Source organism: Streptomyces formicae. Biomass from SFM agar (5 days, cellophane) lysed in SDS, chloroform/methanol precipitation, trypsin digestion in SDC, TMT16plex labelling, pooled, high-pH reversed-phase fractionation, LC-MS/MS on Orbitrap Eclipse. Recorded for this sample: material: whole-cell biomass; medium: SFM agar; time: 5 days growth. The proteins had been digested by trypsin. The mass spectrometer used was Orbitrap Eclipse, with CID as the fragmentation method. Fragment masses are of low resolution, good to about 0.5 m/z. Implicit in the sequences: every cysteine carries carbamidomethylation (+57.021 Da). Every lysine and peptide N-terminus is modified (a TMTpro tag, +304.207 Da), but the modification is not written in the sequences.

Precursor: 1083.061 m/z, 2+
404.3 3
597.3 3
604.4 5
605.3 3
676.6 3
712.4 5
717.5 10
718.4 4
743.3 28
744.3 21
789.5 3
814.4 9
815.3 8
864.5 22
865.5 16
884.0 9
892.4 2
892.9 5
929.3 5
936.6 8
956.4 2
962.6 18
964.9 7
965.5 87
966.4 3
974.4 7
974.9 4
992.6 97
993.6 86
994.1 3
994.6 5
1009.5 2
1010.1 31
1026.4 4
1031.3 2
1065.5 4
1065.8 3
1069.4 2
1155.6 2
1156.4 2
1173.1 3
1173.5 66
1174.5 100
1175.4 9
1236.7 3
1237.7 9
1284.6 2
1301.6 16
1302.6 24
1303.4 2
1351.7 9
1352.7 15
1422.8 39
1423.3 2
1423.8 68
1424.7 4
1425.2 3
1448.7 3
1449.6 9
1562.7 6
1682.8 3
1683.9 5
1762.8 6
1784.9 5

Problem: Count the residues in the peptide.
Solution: Peptide length = 16 residues.

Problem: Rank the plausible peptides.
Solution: VTVLFQPFDAPYTYAE (0.99)

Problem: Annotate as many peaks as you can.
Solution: [(404.3, "b1"), (604.4, "b3"), (717.5, "b4"), (718.4, "b4 iso1"), (743.3, "y6"), (814.4, "y7"), (864.5, "b5"), (865.5, "b5 iso1"), (929.3, "y8"), (992.6, "b6"), (1155.6, "y10-H2O"), (1173.5, "y10"), (1236.7, "b8"), (1284.6, "y11-NH3"), (1301.6, "y11"), (1351.7, "b9"), (1422.8, "b10"), (1448.7, "y12"), (1682.8, "b12")]